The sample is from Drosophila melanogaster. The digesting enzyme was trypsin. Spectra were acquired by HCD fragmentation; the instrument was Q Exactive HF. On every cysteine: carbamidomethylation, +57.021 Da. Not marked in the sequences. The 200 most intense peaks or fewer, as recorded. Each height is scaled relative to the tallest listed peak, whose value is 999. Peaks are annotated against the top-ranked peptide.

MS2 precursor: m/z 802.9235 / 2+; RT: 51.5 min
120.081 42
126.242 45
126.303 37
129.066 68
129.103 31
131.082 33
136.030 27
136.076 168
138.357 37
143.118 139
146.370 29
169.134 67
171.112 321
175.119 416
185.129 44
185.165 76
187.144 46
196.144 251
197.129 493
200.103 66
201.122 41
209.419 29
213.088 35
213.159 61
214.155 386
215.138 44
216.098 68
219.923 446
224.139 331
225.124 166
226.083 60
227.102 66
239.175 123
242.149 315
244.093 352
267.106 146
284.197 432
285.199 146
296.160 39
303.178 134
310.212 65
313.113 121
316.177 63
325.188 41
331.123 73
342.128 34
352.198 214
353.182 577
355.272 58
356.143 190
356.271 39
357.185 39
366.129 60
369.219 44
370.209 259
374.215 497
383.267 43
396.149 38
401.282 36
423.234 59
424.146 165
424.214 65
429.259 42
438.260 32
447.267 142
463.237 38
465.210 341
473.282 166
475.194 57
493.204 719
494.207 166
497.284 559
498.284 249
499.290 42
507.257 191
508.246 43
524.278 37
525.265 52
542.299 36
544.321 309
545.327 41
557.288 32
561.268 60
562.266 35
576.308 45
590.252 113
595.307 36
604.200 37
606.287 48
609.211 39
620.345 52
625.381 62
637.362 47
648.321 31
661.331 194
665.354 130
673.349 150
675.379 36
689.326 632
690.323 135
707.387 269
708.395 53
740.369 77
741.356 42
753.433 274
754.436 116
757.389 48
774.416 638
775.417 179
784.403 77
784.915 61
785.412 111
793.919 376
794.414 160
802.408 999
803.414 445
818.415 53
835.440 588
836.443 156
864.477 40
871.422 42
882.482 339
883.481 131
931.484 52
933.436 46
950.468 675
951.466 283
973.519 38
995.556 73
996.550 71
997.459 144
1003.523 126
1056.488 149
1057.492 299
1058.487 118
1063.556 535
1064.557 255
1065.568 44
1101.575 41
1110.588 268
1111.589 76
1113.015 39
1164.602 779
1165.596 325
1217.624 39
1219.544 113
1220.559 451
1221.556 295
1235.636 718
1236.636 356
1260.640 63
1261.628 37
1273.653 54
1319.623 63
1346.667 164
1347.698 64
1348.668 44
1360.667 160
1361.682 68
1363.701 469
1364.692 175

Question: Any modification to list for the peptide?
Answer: No.

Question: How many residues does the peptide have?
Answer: Residues: 14.

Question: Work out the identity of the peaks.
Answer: 175.119: y_1; 303.178: y_2; 374.215: y_3; 473.282: y_4; 544.321: y_5; 707.387: y_6; 835.440: y_7; 950.468: y_8; 1063.556: y_9; 1164.602: y_10; 1235.636: y_11; 1363.701: y_12; 242.149: b_2; 370.209: b_3; 542.299: b_5; 357.185: y_3-NH3; 818.415: y_7-NH3; 933.436: y_8-NH3; 1217.624: y_11-H2O; 1346.667: y_12-NH3; 673.349: y_12-H2O²⁺; 224.139: b_2-H2O; 225.124: b_2-NH3; 352.198: b_3-H2O; 353.182: b_3-NH3; 423.234: b_4-H2O; 424.214: b_4-NH3; 524.278: b_5-H2O; 525.265: b_5-NH3; 637.362: b_6-H2O; 214.155: a_2; 793.919: parent-H2O²⁺; 187.144: int. TL-CO; 197.129: int. TL-H2O; 200.103: int. QA; 215.138: int. TL; 216.098: int. DQ-CO; 244.093: int. DQ; 136.076: imm. Y; 545.327: y_5 M+1; 708.395: y_6 M+1; 794.414: parent-H2O²⁺ M+1; 836.443: y_7 M+1; 951.466: y_8 M+1; 1064.557: y_9 M+1; 1065.568: y_9 M+2; 1165.596: y_10 M+1; 1236.636: y_11 M+1

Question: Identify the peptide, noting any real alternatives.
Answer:
- QLQATLDQYAVAQR, probability 99%
Apparently also in the isolation window: VALVYGQMNEPPGAR, 2+, precursor 801.40. Ions: 171.112: b_2; 284.197: b_3; 383.267: b_4; 497.284: y_5; 740.369: y_7; 1056.488: y_10